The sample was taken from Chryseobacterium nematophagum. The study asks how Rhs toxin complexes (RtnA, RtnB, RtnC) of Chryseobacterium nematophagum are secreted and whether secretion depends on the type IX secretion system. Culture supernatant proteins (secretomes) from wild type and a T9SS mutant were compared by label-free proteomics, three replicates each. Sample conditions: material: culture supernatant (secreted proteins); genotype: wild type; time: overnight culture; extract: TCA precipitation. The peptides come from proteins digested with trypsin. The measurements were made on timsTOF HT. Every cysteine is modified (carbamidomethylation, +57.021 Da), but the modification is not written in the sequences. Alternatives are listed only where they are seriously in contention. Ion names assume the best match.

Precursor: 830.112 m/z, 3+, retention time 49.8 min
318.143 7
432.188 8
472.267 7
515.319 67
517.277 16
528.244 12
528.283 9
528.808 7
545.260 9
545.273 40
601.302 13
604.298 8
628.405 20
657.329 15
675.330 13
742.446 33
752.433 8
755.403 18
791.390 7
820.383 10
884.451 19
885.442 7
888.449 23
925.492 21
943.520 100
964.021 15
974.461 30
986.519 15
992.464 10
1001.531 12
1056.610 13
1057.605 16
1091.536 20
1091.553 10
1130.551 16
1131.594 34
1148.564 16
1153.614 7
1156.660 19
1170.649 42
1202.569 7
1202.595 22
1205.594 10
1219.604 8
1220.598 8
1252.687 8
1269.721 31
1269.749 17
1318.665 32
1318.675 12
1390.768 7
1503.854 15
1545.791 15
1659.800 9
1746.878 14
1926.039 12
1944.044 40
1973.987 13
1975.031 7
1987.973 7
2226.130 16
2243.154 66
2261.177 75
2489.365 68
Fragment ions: 515.32 = y_5 | 628.41 = y_6 +L | 742.45 = y_7 +N | 943.52 = y_9 +NS | 472.27 = y_9^2 | 1056.61 = y_10 +I | 528.81 = y_10^2 | 1170.65 = y_11 +N | 1269.72 = y_12 +V | 1944.04 = y_18 | 2261.18 = y_21 +PGY | 545.27 = b_5 | 755.40 = b_7 +PI | 884.45 = b_8 +E | 1148.56 = b_10 +YT | 1219.60 = b_11 +A | 1318.67 = b_12 +V | 1545.79 = b_14 +NI | 1746.88 = b_16 +NS | 1973.99 = b_18 +NL | 2243.15 = b_21 +PAT | 1153.61 = y_11-NH3 | 1252.69 = y_12-NH3 | 1926.04 = y_18-H2O | 964.02 = y_18-NH3^2 | 528.24 = b_5-NH3 | 1130.55 = b_10-H2O | 1202.57 = b_11-NH3 | 2226.13 = b_21-NH3 | 517.28 = a_5 | 318.14 = int(PGY) | 432.19 = int(NPGY) | 528.28 = int(PGYPI) | 604.30 = int(PIEYT) | 657.33 = int(PGYPIE) | 1057.61 = y_10 M+1 | 1220.60 = b_11 M+1
Sequence: INPGYPIEYTAVNINSNLPATVK
Probability: 0.99
Molecular formula: C113H178N28O35; Monoisotopic mass: 2487.3009 Da; Cleavages seen: 13 of 22; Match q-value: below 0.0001; Order not shown by the fragments: I1-N2, P3-Y5, P6-I7, Y9-T10, N15-S16, P19-T21, V22-K23